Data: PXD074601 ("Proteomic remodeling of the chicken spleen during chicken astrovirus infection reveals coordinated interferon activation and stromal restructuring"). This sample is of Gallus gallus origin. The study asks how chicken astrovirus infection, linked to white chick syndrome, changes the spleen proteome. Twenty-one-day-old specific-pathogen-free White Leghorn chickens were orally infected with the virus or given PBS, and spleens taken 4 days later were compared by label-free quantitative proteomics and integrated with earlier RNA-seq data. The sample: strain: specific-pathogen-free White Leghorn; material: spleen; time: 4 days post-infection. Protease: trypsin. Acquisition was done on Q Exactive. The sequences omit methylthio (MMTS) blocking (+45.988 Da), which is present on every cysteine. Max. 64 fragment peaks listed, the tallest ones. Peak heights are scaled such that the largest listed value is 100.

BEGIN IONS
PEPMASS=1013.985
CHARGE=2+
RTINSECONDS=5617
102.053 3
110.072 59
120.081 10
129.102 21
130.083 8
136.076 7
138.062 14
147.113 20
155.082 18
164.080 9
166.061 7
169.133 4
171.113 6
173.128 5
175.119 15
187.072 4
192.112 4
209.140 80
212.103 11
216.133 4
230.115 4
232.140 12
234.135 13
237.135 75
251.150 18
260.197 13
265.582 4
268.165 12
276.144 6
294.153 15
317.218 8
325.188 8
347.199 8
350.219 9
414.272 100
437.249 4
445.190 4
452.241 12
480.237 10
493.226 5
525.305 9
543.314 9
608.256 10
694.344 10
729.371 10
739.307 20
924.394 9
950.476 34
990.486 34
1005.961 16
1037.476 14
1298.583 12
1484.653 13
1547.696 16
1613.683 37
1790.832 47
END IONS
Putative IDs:
#1 HVGWGSDQGIGGFGEEPGIK	very high, 99%
Matched intensity: 72% | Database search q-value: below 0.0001 | Protein: Immediate early response 3-interacting protein 1 (IER3IP1, A0A8V0YCU4) | Organism: Gallus gallus | Neutral mass: 2025.955 Da | Order not shown by the fragments: H1-V2, G5-D7, Q8-G9, G11-F13, G14-E15
Peak labels:
mz,ion
110.072,immonium H
120.081,immonium F
129.102,y1-H2O
147.113,y1
155.082,int(PG)
171.113,int(GI)
187.072,int(GE)
209.140,a2
237.135,b2
260.197,y2
268.165,int(PGI)
276.144,b3-H2O
294.153,b3
317.218,y3
414.272,y4
452.241,a4
480.237,b4
525.305,y5-H2O
543.314,y5
729.371,y7
739.307,b7
924.394,b9
990.486,y10
1037.476,b10
1298.583,b13
1484.653,b15
1613.683,b16
1790.832,y18